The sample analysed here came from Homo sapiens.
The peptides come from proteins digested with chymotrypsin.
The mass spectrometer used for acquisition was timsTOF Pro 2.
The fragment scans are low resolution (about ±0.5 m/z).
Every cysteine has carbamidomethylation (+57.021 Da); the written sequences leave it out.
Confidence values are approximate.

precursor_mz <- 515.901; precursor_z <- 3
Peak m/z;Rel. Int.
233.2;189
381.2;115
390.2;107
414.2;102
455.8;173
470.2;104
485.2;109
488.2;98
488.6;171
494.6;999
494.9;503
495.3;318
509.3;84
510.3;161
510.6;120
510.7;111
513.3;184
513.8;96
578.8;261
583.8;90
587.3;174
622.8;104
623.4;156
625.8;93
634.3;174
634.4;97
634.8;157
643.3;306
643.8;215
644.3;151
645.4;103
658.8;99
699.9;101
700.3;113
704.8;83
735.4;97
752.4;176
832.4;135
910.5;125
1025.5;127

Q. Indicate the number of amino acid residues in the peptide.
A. It contains 13 residues.

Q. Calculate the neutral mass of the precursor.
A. The calculation (m/z − 1.00728) × 3 returns 1544.681 Da.

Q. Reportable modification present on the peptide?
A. Yes - oxidation on M1.

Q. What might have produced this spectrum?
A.
#1 M[Oxidation]IEMDGTENKSKF (99%)

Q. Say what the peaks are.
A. 233.2: a_2, 381.2: y_3, 390.2: b_3, 455.8: y_8++, 509.3: y_4, 513.3: y_9++, 578.8: y_10++, 623.4: y_5, 634.3: y_11-H2O++, 643.3: y_11++, 699.9: y_12++, 735.4: y_6-NH3, 752.4: y_6, 910.5: y_8, 1025.5: y_9

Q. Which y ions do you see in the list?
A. y3, y4, y5, y6, y8, y9, y10, y11 and y12.

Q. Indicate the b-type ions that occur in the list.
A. b3.